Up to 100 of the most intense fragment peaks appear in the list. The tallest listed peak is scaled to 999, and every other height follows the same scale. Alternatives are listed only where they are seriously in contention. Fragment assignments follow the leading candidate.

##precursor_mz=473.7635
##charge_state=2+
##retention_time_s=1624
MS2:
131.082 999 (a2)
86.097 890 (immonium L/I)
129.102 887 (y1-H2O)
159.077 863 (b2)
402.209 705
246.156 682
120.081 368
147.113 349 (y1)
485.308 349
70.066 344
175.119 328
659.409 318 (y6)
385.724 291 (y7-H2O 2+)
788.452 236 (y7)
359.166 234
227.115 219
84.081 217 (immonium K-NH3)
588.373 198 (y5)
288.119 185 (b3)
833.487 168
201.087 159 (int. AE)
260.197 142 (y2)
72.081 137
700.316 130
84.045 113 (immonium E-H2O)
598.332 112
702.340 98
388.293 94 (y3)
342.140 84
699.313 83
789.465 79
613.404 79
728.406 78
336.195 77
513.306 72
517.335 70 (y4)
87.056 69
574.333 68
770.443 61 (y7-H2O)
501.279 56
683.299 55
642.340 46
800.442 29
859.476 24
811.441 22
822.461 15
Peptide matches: {"SAEAAEKLK": 0.99}
Molecular formula: C40H71N11O15
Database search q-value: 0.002
Organism: Mus musculus
Precursor neutral mass: 945.512 Da

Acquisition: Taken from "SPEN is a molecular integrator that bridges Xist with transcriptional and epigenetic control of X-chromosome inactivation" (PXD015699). Sample source (organism): Mus musculus. Experimental condition: material: nuclear extract; extract: GFP-trap immunoprecipitate. Digestion was done with trypsin. Mass spectrometer: Q Exactive HF-X. Fragmentation method: HCD.